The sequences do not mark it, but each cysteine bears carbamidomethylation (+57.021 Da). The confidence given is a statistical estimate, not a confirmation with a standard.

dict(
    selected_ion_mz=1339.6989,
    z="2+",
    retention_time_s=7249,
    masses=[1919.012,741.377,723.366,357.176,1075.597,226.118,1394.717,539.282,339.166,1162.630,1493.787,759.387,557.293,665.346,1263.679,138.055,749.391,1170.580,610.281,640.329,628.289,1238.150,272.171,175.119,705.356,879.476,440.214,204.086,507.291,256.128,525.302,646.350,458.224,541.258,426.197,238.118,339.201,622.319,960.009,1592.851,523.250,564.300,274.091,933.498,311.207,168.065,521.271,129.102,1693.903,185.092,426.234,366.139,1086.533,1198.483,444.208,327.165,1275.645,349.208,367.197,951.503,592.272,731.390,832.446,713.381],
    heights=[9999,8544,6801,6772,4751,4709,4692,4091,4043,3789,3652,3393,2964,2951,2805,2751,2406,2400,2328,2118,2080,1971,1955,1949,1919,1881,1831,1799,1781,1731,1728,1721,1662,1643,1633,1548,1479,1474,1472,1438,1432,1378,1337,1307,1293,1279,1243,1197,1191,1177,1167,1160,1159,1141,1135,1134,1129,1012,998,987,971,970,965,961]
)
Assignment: TTPSATSLPQTVVMTSPVTLTSQTTK as its M+1 isotope
How sure: 90%
Other possibilities: nothing close
Modifications: none
Molecular formula: C114H197N29O42S
Monoisotopic mass: 2676.3892 Da
Matched intensity: 61%
Backbone bonds with an ion: 14 of 25
Taxon: Homo sapiens
Residues the ladder does not order: P3-A5, T6-L8, P9-Q10, P17-V18, T19-L20, S22-Q23, T24-K26
Peaks accounted for: 129.10 [y1-H2O], 185.09 [b2-H2O], 226.12 [int PQ], 238.12 [int PSA-H2O], 256.13 [int PSA], 327.17 [int PQT], 339.20 [int LPQ], 349.21 [y3], 357.18 [int TPSA], 426.23 [int SLPQ], 440.21 [b5-H2O], 444.21 [int PSATS], 458.22 [b5], 525.30 [int PQTVV], 541.26 [b6-H2O], 557.29 [int PSATSL], 564.30 [y5], 628.29 [b7-H2O], 665.35 [y6], 731.39 [a8], 741.38 [b8-H2O], 759.39 [b8], 879.48 [y8], 951.50 [y18-NH3^2], 960.01 [y18^2], 1075.60 [y10], 1162.63 [y11], 1238.15 [y24^2], 1263.68 [y12], 1394.72 [y13], 1493.79 [y14], 1592.85 [y15], 1693.90 [y16], 1919.01 [y18]

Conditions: Biological source: Homo sapiens. Recorded for this sample: method: strong cation exchange fractionation; extract: strong cation exchange peptide fraction; fraction: SCX fraction 3. Digestion enzyme: trypsin. The method of fragmentation was HCD.